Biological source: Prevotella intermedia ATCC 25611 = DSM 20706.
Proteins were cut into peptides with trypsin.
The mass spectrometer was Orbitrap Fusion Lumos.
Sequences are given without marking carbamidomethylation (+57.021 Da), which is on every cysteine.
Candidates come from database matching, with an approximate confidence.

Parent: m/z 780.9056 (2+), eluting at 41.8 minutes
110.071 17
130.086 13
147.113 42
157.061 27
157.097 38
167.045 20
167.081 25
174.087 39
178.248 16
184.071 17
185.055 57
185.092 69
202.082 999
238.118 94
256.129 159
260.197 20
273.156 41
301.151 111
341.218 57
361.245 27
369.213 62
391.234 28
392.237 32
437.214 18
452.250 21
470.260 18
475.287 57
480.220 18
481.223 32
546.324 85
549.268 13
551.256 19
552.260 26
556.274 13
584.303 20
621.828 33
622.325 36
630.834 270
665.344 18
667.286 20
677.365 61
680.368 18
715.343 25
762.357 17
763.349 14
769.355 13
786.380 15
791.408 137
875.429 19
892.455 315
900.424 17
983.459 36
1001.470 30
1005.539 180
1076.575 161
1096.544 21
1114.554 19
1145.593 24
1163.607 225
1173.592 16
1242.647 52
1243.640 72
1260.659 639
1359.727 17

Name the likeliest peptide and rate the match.
SNVPSALTNMANTIK [very strong]

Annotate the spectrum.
{"202.082": "b2", "1260.659": "y12", "892.455": "y8", "630.834": "y12^2", "1163.607": "y11", "1005.539": "y9", "1076.575": "y10", "256.129": "PSA internal", "791.408": "y7", "301.151": "b3", "238.118": "PSA-18 internal", "546.324": "y5", "1243.640": "y12-17", "185.092": "PS internal", "369.213": "PSAL internal", "677.365": "y6", "475.287": "y4", "185.055": "b2-17", "1242.647": "y12-18", "147.113": "y1", "273.156": "a3", "174.087": "a2", "157.097": "PS-28 internal", "622.325": "y12-17^2", "621.828": "y12-18^2", "361.245": "y3", "167.081": "PS-18 internal", "1145.593": "y11-18", "260.197": "y2", "584.303": "PSALTN internal", "875.429": "y8-17", "470.260": "PSALT internal", "680.368": "y13^2", "1359.727": "y13", "184.071": "b2-18", "556.274": "b6", "130.086": "y1-17"}

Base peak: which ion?
Peak at m/z 202.082, assigned b2: the first 2 residues (SN), charge 1+.

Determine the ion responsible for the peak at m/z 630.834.
m/z 630.834 is identified as y12^2, representing the last 12 residues (PSALTNMANTIK), charge 2+.

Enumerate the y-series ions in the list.
y1, y2, y3, y4, y5, y6, y7, y8, y9, y10, y11, y12 and y13.